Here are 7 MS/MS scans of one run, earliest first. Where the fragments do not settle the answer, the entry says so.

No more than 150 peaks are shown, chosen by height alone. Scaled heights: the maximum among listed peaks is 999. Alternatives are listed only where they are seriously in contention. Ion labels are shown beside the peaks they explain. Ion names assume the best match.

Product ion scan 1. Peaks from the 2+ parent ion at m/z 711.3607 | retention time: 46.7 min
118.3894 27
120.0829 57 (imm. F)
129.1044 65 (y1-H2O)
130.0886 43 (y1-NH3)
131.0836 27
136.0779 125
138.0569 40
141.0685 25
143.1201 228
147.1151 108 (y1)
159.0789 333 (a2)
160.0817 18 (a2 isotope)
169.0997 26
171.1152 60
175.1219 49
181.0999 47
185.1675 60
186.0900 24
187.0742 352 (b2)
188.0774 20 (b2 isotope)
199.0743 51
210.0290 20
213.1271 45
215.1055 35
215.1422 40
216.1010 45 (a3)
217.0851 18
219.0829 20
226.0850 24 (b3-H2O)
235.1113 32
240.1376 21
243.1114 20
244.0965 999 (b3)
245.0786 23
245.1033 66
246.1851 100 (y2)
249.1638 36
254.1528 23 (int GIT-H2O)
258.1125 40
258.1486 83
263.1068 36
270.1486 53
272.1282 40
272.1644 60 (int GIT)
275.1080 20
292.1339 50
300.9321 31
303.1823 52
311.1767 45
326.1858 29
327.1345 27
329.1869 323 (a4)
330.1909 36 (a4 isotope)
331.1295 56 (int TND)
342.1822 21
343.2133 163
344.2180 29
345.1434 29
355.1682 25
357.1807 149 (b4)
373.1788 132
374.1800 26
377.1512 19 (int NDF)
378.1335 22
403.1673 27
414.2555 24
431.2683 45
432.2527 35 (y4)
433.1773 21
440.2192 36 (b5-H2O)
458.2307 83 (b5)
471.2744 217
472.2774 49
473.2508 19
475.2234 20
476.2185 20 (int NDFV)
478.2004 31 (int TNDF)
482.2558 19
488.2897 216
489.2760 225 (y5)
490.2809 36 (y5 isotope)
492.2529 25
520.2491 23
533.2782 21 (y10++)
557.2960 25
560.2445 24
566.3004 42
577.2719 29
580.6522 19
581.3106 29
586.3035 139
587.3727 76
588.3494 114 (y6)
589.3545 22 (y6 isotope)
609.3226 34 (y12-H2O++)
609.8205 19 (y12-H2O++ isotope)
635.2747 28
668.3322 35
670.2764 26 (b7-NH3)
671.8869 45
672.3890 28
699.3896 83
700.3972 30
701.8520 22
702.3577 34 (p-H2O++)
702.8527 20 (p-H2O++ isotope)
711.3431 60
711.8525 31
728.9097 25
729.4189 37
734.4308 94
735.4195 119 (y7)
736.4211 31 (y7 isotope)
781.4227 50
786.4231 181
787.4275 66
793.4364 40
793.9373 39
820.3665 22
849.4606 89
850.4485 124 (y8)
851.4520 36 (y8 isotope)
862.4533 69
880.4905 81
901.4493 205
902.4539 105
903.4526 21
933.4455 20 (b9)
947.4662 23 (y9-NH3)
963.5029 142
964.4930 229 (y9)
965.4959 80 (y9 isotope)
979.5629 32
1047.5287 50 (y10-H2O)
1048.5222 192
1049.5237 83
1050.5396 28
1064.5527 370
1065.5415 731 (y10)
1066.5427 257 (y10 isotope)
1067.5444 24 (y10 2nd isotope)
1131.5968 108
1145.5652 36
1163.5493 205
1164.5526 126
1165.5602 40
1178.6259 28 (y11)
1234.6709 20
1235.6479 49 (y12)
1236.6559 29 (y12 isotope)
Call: DAGITNDFVGGQ(deam)VK, probability 50% / DAGITN(deam)DFVGGQVK, probability 20%

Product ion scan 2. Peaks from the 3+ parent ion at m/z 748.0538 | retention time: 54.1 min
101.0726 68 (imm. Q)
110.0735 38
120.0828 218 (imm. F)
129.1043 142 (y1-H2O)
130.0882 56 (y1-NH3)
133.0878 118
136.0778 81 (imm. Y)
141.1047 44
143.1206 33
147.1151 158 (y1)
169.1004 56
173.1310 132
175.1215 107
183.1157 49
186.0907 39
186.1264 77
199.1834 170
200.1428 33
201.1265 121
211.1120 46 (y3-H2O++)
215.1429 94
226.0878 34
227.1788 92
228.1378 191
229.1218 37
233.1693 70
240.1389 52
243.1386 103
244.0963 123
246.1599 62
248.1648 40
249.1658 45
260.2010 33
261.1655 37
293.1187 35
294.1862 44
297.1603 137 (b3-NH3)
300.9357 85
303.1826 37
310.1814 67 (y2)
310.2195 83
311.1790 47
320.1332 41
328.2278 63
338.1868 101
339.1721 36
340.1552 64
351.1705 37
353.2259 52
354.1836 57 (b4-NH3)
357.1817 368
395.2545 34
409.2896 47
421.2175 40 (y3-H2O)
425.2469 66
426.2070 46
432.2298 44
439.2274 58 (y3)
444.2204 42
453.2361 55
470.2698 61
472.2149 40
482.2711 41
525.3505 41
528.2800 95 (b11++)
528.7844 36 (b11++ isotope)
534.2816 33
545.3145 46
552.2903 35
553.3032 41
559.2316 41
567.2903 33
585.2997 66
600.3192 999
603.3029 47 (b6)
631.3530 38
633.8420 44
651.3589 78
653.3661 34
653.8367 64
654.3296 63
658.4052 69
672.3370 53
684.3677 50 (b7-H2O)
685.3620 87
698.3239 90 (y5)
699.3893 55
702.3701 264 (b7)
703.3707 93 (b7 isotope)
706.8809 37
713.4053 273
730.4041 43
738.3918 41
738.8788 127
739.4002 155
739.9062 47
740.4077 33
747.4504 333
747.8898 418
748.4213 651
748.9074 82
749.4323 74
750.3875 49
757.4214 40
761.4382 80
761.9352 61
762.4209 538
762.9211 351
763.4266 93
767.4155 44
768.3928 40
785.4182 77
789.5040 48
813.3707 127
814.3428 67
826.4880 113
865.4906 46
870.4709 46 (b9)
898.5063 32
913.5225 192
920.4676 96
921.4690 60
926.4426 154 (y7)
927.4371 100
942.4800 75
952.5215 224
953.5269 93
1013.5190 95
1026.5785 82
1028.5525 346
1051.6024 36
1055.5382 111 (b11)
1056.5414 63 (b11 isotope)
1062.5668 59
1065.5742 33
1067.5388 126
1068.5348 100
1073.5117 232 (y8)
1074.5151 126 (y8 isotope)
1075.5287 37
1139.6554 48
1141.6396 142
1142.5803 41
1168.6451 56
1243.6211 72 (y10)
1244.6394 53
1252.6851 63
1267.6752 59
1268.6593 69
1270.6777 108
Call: KNAGMTVPAQGLFLDC(cam)VEYK with an M+1 precursor, probability 99%
Monoisotopic mass: 2240.0970 Da | Intensity explained: 18% | Bonds covered: 11 of 19 | Organism: Brochothrix thermosphacta | Order not shown by the fragments: K1-T6, P8-A9, L14-D15, C16-V17

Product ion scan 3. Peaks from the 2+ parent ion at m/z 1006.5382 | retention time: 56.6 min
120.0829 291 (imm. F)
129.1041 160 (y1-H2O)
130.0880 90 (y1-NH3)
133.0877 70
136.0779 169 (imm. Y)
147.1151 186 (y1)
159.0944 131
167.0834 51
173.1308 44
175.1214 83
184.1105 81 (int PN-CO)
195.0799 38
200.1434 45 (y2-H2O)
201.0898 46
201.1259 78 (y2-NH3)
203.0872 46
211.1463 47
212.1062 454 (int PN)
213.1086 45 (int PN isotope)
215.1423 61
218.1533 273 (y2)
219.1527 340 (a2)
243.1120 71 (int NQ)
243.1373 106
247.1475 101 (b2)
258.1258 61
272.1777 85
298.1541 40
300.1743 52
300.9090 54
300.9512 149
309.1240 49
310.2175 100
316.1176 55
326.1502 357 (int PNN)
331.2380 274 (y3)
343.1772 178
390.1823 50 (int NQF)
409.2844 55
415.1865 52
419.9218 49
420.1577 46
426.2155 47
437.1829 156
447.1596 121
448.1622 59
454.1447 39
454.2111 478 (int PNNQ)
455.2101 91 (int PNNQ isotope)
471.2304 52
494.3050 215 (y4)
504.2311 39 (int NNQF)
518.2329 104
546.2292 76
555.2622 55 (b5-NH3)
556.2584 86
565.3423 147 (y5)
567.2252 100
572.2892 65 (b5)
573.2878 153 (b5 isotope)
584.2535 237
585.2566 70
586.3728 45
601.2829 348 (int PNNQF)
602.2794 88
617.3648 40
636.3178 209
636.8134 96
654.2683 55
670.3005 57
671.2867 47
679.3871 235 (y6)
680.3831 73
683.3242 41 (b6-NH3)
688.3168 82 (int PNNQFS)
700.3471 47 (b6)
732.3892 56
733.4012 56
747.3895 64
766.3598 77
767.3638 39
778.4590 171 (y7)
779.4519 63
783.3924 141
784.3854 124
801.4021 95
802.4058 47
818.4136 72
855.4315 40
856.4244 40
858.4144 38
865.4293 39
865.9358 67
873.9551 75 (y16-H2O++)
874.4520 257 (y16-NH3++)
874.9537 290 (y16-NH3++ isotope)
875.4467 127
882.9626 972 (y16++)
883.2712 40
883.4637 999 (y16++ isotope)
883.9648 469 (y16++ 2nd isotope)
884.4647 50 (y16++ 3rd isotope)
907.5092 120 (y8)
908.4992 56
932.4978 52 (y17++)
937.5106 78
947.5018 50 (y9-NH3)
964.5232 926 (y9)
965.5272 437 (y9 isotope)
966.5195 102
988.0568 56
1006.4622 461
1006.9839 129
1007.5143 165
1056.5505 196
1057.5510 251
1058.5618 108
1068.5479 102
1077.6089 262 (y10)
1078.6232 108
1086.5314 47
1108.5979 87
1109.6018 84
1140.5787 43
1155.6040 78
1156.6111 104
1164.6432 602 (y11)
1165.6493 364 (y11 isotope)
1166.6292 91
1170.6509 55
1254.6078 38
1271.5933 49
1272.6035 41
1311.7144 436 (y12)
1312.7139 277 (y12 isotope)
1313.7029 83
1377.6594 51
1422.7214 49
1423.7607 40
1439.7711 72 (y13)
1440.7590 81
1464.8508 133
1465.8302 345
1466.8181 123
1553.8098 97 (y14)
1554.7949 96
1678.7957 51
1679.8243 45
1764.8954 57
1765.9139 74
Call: FVPNNQFSIGEVNAYLAK with an M+1 precursor, probability 99%
Monoisotopic mass: 2010.0211 Da | Intensity explained: 58% | Bonds covered: 16 of 17 | Order not shown by the fragments: P3-N4

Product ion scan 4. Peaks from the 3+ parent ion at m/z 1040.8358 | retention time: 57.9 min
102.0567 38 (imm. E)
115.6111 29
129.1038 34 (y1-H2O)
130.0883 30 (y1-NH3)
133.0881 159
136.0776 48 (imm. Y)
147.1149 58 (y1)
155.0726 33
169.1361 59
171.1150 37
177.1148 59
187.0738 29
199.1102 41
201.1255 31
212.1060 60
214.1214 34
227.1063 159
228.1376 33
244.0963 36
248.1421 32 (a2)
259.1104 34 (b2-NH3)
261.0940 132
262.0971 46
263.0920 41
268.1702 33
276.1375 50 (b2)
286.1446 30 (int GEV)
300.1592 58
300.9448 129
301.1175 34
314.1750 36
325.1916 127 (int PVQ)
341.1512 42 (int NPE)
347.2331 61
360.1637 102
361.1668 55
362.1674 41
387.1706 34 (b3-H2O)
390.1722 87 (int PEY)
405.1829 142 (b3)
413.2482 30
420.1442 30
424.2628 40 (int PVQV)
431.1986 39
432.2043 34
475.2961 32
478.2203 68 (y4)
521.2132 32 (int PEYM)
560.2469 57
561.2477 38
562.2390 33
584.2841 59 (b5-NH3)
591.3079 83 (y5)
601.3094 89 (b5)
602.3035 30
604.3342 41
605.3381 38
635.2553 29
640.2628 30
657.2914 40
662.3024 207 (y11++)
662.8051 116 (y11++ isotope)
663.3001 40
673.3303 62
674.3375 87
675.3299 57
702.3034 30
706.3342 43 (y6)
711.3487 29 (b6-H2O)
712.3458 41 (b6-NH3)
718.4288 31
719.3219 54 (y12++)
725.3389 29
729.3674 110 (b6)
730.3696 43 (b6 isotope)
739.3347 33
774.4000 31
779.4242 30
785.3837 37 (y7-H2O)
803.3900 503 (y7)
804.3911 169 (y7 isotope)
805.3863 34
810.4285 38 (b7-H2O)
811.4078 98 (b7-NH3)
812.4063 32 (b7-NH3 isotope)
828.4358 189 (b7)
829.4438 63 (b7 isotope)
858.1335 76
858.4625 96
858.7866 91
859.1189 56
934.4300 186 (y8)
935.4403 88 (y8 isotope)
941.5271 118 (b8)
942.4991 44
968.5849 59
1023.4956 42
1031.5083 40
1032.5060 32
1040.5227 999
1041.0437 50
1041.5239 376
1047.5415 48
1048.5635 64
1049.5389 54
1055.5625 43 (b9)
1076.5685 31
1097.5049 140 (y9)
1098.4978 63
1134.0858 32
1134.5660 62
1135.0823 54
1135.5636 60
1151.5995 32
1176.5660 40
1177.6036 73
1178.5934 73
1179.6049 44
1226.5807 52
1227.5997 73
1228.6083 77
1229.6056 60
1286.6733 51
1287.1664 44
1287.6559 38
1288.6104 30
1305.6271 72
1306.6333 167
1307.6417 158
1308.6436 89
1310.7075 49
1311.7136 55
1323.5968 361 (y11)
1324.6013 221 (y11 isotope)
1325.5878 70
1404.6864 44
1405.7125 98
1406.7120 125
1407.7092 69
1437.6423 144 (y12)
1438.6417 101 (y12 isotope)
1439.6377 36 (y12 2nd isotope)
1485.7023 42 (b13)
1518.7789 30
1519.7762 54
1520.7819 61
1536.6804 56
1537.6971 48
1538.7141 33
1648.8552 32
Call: QFEPVQVLNEN(deam)GEVVNPEYMPDLSDEK, probability 80% / QFEPVQVLNENGEVVNPEYMPDLSDEK with an M+1 precursor, probability 5%
Organism: Brochothrix thermosphacta

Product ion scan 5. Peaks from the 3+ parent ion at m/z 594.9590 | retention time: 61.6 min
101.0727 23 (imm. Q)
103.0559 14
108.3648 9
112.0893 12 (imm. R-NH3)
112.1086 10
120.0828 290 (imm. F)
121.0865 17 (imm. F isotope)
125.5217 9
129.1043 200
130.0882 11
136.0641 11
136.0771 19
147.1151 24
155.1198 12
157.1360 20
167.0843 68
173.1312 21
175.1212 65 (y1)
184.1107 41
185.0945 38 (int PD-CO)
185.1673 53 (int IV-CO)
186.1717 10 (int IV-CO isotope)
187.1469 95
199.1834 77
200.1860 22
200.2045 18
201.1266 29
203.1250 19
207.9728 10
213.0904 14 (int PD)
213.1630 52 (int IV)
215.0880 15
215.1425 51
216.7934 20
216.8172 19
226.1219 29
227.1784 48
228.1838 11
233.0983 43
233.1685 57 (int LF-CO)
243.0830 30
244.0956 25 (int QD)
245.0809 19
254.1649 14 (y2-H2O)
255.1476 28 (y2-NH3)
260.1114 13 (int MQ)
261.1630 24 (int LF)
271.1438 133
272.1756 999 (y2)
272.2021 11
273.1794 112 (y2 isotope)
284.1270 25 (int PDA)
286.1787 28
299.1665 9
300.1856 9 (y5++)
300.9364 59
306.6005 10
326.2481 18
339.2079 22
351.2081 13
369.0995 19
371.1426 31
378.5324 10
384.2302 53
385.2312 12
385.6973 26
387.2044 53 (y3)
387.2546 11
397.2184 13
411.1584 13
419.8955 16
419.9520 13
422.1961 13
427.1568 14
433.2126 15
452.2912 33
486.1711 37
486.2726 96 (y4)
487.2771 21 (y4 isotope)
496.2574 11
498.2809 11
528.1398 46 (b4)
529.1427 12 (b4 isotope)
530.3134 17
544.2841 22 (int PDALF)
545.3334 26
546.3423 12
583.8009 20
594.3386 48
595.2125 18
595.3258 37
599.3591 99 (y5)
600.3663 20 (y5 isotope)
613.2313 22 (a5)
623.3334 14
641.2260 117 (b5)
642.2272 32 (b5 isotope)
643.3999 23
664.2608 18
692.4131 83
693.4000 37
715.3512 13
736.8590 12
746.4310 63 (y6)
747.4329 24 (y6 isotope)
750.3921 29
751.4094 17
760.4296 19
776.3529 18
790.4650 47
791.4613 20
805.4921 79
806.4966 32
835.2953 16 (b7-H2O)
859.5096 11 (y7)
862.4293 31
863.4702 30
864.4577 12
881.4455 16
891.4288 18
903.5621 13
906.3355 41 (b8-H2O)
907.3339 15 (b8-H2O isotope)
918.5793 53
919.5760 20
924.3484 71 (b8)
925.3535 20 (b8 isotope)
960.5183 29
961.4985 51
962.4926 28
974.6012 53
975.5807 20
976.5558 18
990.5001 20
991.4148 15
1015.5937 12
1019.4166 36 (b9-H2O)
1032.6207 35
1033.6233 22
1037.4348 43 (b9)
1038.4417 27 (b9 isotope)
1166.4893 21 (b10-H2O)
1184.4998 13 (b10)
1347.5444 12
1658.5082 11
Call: EMQDIPDALFIVDPR with an aluminium ion in place of three protons (+23.958 Da) (unlocalised), probability 90%
Organism: Brochothrix thermosphacta

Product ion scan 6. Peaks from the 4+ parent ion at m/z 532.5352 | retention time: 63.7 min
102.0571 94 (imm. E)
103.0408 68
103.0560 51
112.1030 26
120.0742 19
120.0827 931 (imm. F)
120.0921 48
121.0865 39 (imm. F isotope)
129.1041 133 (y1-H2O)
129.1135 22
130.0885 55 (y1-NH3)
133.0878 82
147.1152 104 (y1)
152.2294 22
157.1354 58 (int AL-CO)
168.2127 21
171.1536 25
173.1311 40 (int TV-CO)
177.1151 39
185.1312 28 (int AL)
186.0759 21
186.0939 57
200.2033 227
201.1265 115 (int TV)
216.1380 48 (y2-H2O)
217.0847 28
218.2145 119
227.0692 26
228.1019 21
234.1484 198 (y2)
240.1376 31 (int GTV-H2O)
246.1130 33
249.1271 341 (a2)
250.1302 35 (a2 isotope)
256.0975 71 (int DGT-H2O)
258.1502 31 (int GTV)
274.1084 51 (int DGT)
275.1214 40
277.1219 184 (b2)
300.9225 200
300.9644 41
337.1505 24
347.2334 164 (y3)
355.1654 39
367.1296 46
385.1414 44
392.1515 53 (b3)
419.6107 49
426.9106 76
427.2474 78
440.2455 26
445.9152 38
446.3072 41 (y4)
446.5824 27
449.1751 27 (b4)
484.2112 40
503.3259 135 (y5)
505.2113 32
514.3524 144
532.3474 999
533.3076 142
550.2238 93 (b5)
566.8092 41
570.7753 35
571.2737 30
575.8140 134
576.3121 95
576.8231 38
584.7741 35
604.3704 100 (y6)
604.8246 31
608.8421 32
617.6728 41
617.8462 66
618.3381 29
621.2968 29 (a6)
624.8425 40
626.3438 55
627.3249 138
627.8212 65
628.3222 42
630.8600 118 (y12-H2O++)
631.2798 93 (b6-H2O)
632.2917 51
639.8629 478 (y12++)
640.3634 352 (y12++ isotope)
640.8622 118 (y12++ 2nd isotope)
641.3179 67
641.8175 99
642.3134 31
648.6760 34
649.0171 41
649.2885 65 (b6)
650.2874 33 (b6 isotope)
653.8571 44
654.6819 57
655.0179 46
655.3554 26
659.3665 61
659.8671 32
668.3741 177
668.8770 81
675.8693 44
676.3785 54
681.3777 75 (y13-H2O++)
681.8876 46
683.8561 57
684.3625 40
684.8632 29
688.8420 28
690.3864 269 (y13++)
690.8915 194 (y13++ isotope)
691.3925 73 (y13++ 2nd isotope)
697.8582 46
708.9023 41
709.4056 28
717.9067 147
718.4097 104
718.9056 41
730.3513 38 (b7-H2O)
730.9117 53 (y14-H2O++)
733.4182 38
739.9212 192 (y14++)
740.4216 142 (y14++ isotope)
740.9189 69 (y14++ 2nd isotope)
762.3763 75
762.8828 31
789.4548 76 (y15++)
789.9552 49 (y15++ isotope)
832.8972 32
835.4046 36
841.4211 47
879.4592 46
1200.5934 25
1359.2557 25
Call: FEDGTVVTPALLIETGVISK plus a calcium ion in place of two protons (+37.947 Da), site not determined, probability 90%
Organism: Brochothrix thermosphacta

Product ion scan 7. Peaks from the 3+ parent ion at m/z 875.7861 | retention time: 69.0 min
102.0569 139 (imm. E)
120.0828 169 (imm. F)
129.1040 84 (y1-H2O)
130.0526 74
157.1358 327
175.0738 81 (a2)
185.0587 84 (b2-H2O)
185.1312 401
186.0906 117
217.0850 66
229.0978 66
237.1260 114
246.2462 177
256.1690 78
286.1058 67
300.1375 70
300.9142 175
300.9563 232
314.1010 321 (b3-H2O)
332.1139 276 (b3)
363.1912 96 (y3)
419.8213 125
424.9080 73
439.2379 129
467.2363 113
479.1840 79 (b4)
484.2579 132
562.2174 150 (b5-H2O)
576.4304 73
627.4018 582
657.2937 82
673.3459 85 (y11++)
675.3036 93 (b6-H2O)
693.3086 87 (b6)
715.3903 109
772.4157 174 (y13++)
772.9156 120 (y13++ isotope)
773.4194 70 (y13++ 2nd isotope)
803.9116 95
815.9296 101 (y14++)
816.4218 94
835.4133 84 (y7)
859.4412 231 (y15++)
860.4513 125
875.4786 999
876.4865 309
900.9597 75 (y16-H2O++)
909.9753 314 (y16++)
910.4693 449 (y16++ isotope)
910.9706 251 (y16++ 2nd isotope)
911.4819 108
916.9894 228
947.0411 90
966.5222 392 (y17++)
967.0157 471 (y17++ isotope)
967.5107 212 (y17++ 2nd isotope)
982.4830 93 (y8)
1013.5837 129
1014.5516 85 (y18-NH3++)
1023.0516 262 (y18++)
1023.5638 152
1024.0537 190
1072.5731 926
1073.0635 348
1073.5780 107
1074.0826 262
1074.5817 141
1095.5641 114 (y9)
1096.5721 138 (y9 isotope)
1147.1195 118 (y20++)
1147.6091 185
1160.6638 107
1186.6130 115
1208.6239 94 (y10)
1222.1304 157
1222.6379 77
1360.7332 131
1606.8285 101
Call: DSEFTLLTSSPTHLLFELTESEK with an M+1 precursor, probability 99%
Monoisotopic mass: 2623.2905 Da | Intensity explained: 40% | Bonds covered: 14 of 22 | Order not shown by the fragments: D1-E3, P11-T12, E17-E20, S21-K23

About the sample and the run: Sample details: material: bacterial cells; medium: meat simulation medium; time: exponential growth phase. The protease used was trypsin. For these measurements the instrument was Q Exactive HF-X and fragmentation was done by HCD.